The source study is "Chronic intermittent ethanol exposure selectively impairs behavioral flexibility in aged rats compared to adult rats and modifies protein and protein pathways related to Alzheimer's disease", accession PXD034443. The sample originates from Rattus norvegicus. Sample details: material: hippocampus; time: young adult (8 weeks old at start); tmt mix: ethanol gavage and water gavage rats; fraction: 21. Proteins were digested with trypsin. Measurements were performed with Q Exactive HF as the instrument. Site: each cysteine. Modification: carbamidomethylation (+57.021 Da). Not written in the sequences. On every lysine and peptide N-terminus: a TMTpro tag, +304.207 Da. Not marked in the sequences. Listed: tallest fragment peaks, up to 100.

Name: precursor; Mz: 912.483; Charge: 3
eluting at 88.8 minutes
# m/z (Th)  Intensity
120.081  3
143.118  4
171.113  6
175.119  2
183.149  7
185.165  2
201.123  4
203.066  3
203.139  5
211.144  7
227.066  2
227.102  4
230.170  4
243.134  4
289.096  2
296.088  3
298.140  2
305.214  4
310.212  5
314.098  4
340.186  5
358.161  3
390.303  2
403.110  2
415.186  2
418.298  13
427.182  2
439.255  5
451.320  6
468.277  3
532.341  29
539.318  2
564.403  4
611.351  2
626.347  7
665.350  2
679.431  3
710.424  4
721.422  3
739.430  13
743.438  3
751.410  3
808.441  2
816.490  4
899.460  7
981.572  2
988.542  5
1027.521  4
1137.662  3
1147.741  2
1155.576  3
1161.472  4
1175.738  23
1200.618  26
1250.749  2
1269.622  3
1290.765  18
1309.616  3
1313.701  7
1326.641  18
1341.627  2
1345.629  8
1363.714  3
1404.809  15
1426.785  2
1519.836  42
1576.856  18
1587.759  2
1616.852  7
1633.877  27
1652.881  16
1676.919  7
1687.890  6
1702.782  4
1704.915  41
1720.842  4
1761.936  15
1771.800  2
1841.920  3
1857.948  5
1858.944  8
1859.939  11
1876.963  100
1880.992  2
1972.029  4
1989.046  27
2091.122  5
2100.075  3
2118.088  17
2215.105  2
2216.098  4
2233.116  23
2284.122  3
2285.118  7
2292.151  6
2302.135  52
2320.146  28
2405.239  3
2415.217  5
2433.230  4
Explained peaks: 203.139 is y2, 418.298 is b1, 532.341 is b2, 743.438 is b4, 1175.738 is b5, 1290.765 is b6, 1404.809 is b7, 1519.836 is b8, 1576.856 is b9, 1633.877 is b10, 1704.915 is b11, 1761.936 is b12, 1876.963 is b13, 751.410 is b8-H2O 2+, 1616.852 is b10-NH3, 808.441 is b10-H2O 2+, 1687.890 is b11-NH3, 1858.944 is b13-H2O, 1859.939 is b13-NH3, 1972.029 is b14-H2O, 2216.098 is b16-H2O, 390.303 is a1, 1147.741 is a5, 1676.919 is a11, 143.118 is int VA-CO, 171.113 is int VA, 201.123 is int SL, 203.066 is int DS, 243.134 is int LE, 358.161 is int DLE, 305.214 is intact tag
Rank 1: LNPNKDNDGGAGDLEDSLVAL
Confidence in the match: very strong
Mods: only the fixed ones; Calculated monoisotopic mass: 2734.4270 Da; Share of listed intensity explained: 49%; Bond coverage: 13 of 20; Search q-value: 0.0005